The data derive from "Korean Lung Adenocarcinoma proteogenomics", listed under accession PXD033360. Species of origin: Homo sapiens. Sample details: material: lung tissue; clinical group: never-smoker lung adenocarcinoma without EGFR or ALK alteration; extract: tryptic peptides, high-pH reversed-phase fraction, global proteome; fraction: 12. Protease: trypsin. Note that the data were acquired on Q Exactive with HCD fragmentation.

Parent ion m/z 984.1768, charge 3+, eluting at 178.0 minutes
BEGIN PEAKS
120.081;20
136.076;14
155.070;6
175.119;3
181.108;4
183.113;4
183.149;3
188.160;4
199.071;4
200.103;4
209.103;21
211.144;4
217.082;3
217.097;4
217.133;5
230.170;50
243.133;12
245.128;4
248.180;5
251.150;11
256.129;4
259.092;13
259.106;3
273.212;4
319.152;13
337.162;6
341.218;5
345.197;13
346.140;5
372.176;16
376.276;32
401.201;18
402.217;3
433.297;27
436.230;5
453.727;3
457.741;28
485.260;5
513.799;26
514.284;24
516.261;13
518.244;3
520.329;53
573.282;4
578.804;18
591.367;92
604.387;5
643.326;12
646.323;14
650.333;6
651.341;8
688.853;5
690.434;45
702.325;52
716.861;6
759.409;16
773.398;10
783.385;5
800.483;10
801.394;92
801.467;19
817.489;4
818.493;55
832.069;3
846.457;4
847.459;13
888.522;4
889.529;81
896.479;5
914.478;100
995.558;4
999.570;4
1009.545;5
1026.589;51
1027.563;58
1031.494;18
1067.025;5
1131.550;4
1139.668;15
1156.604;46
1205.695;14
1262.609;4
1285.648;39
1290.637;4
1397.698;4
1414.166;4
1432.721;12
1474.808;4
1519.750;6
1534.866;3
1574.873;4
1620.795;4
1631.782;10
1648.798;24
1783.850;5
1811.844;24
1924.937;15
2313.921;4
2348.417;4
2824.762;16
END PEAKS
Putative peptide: (+229.16)-DGNGEVLLEEFSEYIHAQVASGK(+229.16)
Assignment confidence: 0.99
Mods: a TMT 6/10/11-plex tag on the N-terminus and a TMT 6/10/11-plex tag on K23
Molecular formula: C125[13C]8H206N30[15N]2O43
Monoisotopic mass: 2949.5126 Da
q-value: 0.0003
Explained peaks:
  376.28 y1
  433.30 y2
  520.33 y3
  591.37 y4
  690.43 y5
  818.49 y6
  889.53 y7
  1026.59 y8
  513.80 y8^2
  1139.67 y9
  345.20 b1
  402.22 b2
  516.26 b3
  573.28 b4
  702.33 b5
  801.39 b6
  914.48 b7
  1027.56 b8
  1156.60 b9
  1285.65 b10
  1432.72 b11
  1519.75 b12
  1648.80 b13
  1811.84 b14
  1924.94 b15
  1031.49 b16^2
  1067.03 b17^2
  800.48 y6-H2O
  801.47 y6-NH3
  783.39 b6-H2O
  1009.55 b8-H2O
  773.40 a6
  999.57 a8
  1620.80 a13
  1783.85 a14
  181.11 internal-HA-CO
  199.07 internal-SE-H2O
  200.10 internal-AQ
  209.10 internal-HA
  217.08 internal-SE
  243.13 internal-LE
  251.15 internal-IH
  259.09 internal-EE
  337.16 internal-HAQ
  372.18 internal-LEE
  436.23 internal-HAQV
  485.26 internal-LLEE
  120.08 F immonium
  136.08 Y immonium
  230.17 whole tag